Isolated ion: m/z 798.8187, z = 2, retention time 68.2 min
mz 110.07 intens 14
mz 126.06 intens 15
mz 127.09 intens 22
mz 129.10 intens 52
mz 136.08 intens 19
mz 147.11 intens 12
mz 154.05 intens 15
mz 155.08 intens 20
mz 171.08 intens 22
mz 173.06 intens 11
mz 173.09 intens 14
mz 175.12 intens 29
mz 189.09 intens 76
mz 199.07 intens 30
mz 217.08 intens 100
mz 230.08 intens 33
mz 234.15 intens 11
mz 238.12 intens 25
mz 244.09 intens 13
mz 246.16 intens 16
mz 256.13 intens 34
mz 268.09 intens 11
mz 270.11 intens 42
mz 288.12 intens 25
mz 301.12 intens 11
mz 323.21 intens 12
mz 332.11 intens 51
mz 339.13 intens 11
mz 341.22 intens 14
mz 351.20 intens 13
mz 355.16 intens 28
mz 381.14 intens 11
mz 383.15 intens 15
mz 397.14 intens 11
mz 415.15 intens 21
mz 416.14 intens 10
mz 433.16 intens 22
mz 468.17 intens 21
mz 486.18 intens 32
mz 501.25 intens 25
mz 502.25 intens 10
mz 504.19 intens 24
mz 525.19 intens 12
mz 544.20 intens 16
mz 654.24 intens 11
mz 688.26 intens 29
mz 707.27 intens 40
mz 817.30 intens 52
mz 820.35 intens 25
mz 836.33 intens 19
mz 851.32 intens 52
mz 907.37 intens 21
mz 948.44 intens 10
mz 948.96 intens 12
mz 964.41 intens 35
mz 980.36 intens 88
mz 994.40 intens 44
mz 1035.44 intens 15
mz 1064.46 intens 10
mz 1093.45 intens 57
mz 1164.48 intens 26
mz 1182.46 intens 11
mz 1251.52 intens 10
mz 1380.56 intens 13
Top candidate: SEDTALYYC[Glutathione]AR [0.45]; alternatively SEDTAIYYC[Glutathione]AR [0.45]
Fragment annotation (best match):
mz 110.07 intens 14 "?"
mz 126.06 intens 15 "?"
mz 127.09 intens 22 "?"
mz 129.10 intens 52 "?"
mz 136.08 intens 19 "Y immonium"
mz 147.11 intens 12 "?"
mz 154.05 intens 15 "?"
mz 155.08 intens 20 "int TA-H2O"
mz 171.08 intens 22 "?"
mz 173.06 intens 11 "?"
mz 173.09 intens 14 "int TA"
mz 175.12 intens 29 "y1"
mz 189.09 intens 76 "a2"
mz 199.07 intens 30 "b2-H2O"
mz 217.08 intens 100 "b2"
mz 230.08 intens 33 "?"
mz 234.15 intens 11 "?"
mz 238.12 intens 25 "?"
mz 244.09 intens 13 "?"
mz 246.16 intens 16 "y2"
mz 256.13 intens 34 "?"
mz 268.09 intens 11 "?"
mz 270.11 intens 42 "int DTA-H2O"
mz 288.12 intens 25 "int DTA"
mz 301.12 intens 11 "?"
mz 323.21 intens 12 "?"
mz 332.11 intens 51 "b3"
mz 339.13 intens 11 "?"
mz 341.22 intens 14 "?"
mz 351.20 intens 13 "?"
mz 355.16 intens 28 "?"
mz 381.14 intens 11 "?"
mz 383.15 intens 15 "?"
mz 397.14 intens 11 "?"
mz 415.15 intens 21 "b4-H2O"
mz 416.14 intens 10 "?"
mz 433.16 intens 22 "b4"
mz 468.17 intens 21 "?"
mz 486.18 intens 32 "b5-H2O"
mz 501.25 intens 25 "?"
mz 502.25 intens 10 "?"
mz 504.19 intens 24 "b5"
mz 525.19 intens 12 "?"
mz 544.20 intens 16 "?"
mz 654.24 intens 11 "y3"
mz 688.26 intens 29 "?"
mz 707.27 intens 40 "?"
mz 817.30 intens 52 "y4"
mz 820.35 intens 25 "?"
mz 836.33 intens 19 "?"
mz 851.32 intens 52 "?"
mz 907.37 intens 21 "?"
mz 948.44 intens 10 "?"
mz 948.96 intens 12 "?"
mz 964.41 intens 35 "?"
mz 980.36 intens 88 "y5"
mz 994.40 intens 44 "?"
mz 1035.44 intens 15 "?"
mz 1064.46 intens 10 "?"
mz 1093.45 intens 57 "y6"
mz 1164.48 intens 26 "y7"
mz 1182.46 intens 11 "?"
mz 1251.52 intens 10 "?"
mz 1380.56 intens 13 "y9"

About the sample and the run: Cleavage enzyme: trypsin. The fragmentation method was HCD, and the measurements were made on Q Exactive HF.